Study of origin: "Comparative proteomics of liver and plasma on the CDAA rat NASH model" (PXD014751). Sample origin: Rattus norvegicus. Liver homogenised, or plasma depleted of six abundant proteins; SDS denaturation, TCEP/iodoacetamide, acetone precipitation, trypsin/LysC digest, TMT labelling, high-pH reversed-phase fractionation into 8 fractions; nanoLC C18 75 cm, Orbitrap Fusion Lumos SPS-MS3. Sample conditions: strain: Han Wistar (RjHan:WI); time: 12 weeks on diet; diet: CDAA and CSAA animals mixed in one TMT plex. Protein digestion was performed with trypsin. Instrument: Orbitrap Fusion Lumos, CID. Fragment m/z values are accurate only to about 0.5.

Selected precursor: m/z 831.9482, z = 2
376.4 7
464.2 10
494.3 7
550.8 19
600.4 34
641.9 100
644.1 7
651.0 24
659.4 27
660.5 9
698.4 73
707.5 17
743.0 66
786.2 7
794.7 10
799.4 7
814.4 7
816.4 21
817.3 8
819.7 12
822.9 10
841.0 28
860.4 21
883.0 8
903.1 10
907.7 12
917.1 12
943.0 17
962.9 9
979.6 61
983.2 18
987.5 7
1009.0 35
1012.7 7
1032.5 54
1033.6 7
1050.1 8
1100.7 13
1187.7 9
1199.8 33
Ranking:
1) [+229.1629]-FLSHC[+57.0215]LLVTLAC[+57.0215]	confident, 99%
Chemical formula: C72[13C]4H124N17[15N]O19S2; Mass error: -1.1 ppm; Explained intensity: 29%; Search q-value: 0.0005; Peptide ends: one end was not made by the enzyme; Order not fixed by the main ion series: L2-L6
Peak assignments:
ion	m/z
y4	464.2
b6(2+)	494.3
b7(2+)	550.8
b8(2+)	600.4
y11(2+)	644.1
b9(2+)	651.0
b10(2+)	707.5
b11(2+)	743.0
p-18(2+)	822.9
b6	987.5
b7	1100.7
b8	1199.8